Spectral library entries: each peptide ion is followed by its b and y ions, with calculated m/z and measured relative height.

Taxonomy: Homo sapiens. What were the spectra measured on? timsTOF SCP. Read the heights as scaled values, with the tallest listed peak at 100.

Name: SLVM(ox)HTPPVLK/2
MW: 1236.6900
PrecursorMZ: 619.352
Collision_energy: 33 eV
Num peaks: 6
260.197 28 y(2)
553.371 100 y(5)
654.419 55 y(6)
685.334 24 b(6)
791.477 97 y(7)
978.508 80 b(9)

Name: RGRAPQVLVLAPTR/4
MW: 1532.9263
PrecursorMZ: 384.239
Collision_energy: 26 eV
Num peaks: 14
276.167 46 y(2)
333.693 56 b(6)^2+
370.231 15 b(3)
373.219 66 y(3)
383.228 28 b(7)^2+
439.770 55 b(8)^2+
444.257 45 y(4)
489.304 100 b(9)^2+
538.321 27 b(5)
545.846 46 b(10)^2+
557.341 38 y(5)
656.409 21 y(6)
666.379 15 b(6)
878.532 23 b(8)

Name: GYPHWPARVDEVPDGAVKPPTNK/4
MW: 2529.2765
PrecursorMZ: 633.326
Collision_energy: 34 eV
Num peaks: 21
362.203 22 y(3)
455.204 59 b(4)
456.269 59 y(9)^2+
459.256 99 y(4)
556.309 100 y(5)
562.309 57 y(11)^2+
641.283 5 b(5)
654.810 65 b(11)^2+
684.404 27 y(6)
704.344 60 b(12)^2+
783.472 9 y(7)
810.384 56 b(14)^2+
838.894 42 b(15)^2+
854.509 31 y(8)
874.413 9 b(16)^2+
911.531 37 y(9)
945.508 30 y(18)^2+
1038.547 52 y(19)^2+
1107.077 11 y(20)^2+
1123.611 38 y(11)
1308.612 6 b(11)

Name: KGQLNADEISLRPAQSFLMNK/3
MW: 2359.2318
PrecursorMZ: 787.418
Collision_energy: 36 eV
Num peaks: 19
392.196 52 y(3)
485.254 72 b(9)^2+
505.280 89 y(4)
596.319 49 y(10)^2+
652.349 38 y(5)
663.362 100 b(12)^2+
727.373 19 b(7)
752.919 59 y(13)^2+
811.436 80 b(15)^2+
817.440 79 y(14)^2+
854.952 66 b(16)^2+
856.416 39 b(8)
874.954 67 y(15)^2+
928.487 83 b(17)^2+
969.500 60 b(9)
985.029 94 b(18)^2+
1024.036 86 y(18)^2+
1050.549 45 b(19)^2+
1116.576 18 y(20)^2+

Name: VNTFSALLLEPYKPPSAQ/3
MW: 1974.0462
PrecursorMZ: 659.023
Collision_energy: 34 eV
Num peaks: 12
314.177 16 y(6)^2+
444.235 100 y(8)^2+
462.235 24 b(4)
499.251 45 y(5)
620.304 41 b(6)
627.346 29 y(6)
733.388 54 b(7)
790.409 32 y(7)
846.472 32 b(8)
887.462 58 y(8)
938.496 21 y(17)^2+
1016.505 32 y(9)

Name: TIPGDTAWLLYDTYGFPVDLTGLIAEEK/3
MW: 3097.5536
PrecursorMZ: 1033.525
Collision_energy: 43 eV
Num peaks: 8
312.192 47 b(3)
476.235 48 y(4)
585.288 79 b(6)
642.856 79 y(12)^2+
716.390 100 y(13)^2+
759.425 53 y(7)
860.472 76 y(8)
1284.705 53 y(12)